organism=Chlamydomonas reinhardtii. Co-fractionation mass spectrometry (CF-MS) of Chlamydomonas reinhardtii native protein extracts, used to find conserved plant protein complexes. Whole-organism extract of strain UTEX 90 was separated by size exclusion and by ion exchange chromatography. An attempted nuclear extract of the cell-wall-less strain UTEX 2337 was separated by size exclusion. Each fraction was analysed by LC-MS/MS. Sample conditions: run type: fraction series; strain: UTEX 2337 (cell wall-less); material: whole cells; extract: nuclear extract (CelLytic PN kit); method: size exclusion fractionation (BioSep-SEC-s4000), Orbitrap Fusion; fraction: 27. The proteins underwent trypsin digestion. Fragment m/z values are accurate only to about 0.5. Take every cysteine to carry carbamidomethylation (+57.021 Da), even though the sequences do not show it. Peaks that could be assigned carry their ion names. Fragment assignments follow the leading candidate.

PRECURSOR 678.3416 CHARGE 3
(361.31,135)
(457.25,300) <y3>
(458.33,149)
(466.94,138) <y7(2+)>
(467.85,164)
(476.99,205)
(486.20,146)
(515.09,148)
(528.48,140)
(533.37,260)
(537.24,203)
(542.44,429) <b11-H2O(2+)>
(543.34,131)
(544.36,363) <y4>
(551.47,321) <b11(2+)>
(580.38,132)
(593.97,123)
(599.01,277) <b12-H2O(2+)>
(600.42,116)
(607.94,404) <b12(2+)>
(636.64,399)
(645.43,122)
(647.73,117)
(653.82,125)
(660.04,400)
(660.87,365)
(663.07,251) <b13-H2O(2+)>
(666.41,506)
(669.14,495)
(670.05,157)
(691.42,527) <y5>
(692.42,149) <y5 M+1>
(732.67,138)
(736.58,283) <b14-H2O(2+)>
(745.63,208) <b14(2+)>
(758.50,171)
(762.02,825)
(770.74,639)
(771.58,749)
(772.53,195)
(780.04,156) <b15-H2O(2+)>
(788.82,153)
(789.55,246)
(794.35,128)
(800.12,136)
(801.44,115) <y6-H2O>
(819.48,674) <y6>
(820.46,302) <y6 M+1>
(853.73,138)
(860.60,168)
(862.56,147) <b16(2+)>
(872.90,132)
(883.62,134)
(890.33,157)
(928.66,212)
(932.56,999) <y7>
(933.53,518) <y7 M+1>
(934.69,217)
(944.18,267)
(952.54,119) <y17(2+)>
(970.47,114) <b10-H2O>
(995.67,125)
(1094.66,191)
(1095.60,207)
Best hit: EGKAEGPMTSILQFSFYK (0.99)
Mods: none; Chemical formula: C93H141N21O28S; Theoretical neutral mass: 2031.9976 Da; Bonds covered: 7 of 17; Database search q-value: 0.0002; Taxon: Chlamydomonas reinhardtii; Order not shown by the fragments: G2-I11, Y17-K18